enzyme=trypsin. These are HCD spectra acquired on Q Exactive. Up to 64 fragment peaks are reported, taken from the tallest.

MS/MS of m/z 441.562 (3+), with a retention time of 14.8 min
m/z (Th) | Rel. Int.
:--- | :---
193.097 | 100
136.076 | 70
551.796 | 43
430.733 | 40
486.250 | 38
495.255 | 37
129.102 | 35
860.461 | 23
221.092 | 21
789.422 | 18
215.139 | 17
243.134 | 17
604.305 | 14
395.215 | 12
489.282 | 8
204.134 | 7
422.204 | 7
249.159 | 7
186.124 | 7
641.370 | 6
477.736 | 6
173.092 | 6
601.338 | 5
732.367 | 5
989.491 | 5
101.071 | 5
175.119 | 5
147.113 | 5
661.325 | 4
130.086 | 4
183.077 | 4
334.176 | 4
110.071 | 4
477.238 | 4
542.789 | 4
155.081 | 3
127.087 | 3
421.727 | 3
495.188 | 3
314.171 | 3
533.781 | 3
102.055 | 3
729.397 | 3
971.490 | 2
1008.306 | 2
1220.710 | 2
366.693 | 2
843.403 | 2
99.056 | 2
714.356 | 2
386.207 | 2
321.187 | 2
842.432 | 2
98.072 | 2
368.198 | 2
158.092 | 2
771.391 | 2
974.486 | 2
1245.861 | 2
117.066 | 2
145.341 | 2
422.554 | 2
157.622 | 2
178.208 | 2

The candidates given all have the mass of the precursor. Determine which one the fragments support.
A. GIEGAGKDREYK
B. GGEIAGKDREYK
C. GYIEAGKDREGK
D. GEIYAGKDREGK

Select C (GYIEAGKDREGK). Compare the matched b and y ions: 1 for A, 1 for B, 12 for C and 8 for D.

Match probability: 99%
Annotated peaks: {"102.06": "imm E", "129.10": "y1-H2O", "130.09": "y1-NH3", "136.08": "imm Y", "147.11": "y1", "186.12": "y2-H2O", "193.10": "a2", "204.13": "y2", "215.14": "int. IE-CO", "221.09": "b2", "243.13": "int. IE", "314.17": "int. IEA", "334.18": "b3", "368.20": "y10^3", "386.21": "y7-H2O^2", "395.22": "y7^2", "421.73": "y8-H2O^2", "422.55": "y11^3", "430.73": "y8^2", "477.24": "int. YIEA", "486.25": "y9-H2O^2", "489.28": "y4", "495.26": "y9^2", "542.79": "y10-H2O^2", "551.80": "y10^2", "604.31": "y5", "789.42": "y7", "860.46": "y8", "971.49": "y9-H2O"}